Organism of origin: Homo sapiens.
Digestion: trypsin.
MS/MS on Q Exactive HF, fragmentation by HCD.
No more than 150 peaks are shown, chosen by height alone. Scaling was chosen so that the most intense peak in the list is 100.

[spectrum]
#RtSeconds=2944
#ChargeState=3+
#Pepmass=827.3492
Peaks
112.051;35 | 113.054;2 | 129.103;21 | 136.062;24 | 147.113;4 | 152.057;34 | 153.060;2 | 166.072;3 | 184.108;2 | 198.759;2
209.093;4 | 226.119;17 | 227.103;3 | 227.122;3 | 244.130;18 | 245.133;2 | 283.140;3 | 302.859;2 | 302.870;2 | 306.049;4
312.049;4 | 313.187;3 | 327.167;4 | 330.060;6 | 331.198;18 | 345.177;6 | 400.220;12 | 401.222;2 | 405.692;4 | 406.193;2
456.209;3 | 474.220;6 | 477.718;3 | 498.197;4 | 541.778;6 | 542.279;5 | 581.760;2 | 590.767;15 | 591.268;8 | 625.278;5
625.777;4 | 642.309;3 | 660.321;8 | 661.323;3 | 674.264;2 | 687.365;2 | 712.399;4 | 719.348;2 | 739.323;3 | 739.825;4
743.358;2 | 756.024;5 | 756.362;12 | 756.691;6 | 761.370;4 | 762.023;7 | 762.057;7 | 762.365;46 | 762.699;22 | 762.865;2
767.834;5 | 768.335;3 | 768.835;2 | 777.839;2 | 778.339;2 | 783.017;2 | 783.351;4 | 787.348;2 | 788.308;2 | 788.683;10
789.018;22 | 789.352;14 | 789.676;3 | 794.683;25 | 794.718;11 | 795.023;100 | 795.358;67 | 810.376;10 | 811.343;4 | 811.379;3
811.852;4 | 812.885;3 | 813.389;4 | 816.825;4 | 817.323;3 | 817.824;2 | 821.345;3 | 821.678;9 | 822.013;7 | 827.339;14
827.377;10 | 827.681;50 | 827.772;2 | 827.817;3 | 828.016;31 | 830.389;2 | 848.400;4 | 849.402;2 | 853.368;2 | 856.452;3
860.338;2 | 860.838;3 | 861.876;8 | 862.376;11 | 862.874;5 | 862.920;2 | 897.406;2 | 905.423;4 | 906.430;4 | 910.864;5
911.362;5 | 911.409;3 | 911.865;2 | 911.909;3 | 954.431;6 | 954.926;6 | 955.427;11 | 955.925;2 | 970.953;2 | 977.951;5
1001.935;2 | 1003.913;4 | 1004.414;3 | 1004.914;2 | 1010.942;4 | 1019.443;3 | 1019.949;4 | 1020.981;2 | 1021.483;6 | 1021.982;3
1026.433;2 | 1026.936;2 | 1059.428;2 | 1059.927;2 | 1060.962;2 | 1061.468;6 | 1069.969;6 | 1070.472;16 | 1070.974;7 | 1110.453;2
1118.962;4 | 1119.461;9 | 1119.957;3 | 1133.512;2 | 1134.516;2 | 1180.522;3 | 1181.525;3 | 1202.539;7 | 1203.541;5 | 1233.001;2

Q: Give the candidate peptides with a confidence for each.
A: DKTESVTSGPMS(ph)PEGSPSKS(ph)PSK 0.98

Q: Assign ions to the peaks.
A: y1-H2O+ = 129.103 | y1+ = 147.113 | b2-H2O+ = 226.119 | b2-NH3+ = 227.103 | b2-H2O+ iso1 = 227.122 | b2+ = 244.130 | b2+ iso1 = 245.133 | y3-H2O+ = 313.187 | b3-H2O+ = 327.167 | y3+ = 331.198 | b3+ = 345.177 | y4-H3PO4+ = 400.220 | y4-H3PO4+ iso1 = 401.222 | y7++ = 405.692 | y7++ iso1 = 406.193 | b4-H2O+ = 456.209 | b4+ = 474.220 | y9++ = 477.718 | y4+ = 498.197 | y11-H3PO4++ = 541.778 | y11-H3PO4++ iso1 = 542.279 | y11-H2O++ = 581.760 | y11++ = 590.767 | y11++ iso1 = 591.268 | y12-H3PO4++ = 625.278 | y12-H3PO4++ iso1 = 625.777 | b6-H2O+ = 642.309 | b6+ = 660.321 | b6+ iso1 = 661.323 | y12++ = 674.264 | y7-H3PO4+ = 712.399 | y14-H3PO4++ = 739.323 | y14-H3PO4++ iso1 = 739.825 | b7-H2O+ = 743.358 | b7+ = 761.370 | y15-H3PO4++ = 767.834 | y15-H3PO4++ iso1 = 768.335 | y15-H3PO4++ iso2 = 768.835 | y14++ = 788.308 | precursor-H3PO4+++ = 794.683 | y7+ = 810.376 | y16-H3PO4++ = 811.343 | y7+ iso1 = 811.379 | y15++ = 816.825 | y15++ iso1 = 817.323 | y15++ iso2 = 817.824 | precursor-H2O+++ = 821.345 | precursor-NH3+++ = 821.678 | precursor-NH3+++ iso1 = 822.013 | b8-H2O+ = 830.389 | b8+ = 848.400 | b8+ iso1 = 849.402 | y9-H3PO4+ = 856.452 | y16++ = 860.338 | y16++ iso1 = 860.838 | y17-H3PO4++ = 861.876 | y17-H3PO4++ iso1 = 862.376 | y17-H3PO4++ iso2 = 862.874 | y8+ = 897.406 | b9+ = 905.423 | b9+ iso1 = 906.430 | y17++ = 910.864 | y17++ iso1 = 911.362 | y18-H3PO4++ = 911.409 | y17++ iso2 = 911.865 | y18-H3PO4++ iso1 = 911.909 | y9+ = 954.431 | y19++ = 1003.913 | y19++ iso1 = 1004.414 | y19++ iso2 = 1004.914 | y20-H3PO4++ = 1019.443 | y20-H3PO4++ iso1 = 1019.949 | b20-H3PO4++ = 1026.433 | b20-H3PO4++ iso1 = 1026.936 | y20-H2O++ = 1059.428 | y20-H2O++ iso1 = 1059.927 | y21-H3PO4++ = 1069.969 | y21-H3PO4++ iso1 = 1070.472 | y21-H3PO4++ iso2 = 1070.974 | y21-NH3++ = 1110.453 | y21++ = 1118.962 | y21++ iso1 = 1119.461 | y21++ iso2 = 1119.957 | b11+ = 1133.512 | b11+ iso1 = 1134.516 | y11+ = 1180.522 | y11+ iso1 = 1181.525 | b12-H3PO4+ = 1202.539 | b12-H3PO4+ iso1 = 1203.541

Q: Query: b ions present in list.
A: b2, b3, b4, b6, b7, b8, b9 and b11.

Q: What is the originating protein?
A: Beta-adducin (ADD2, P35612), residues 682 to 704.

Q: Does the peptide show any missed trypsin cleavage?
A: Missed sites: 2, after K2 and K19.

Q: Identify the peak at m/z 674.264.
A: At m/z 674.264: y12++, corresponding to the last 12 residues (SPEGSPSKSPSK), charge 2+.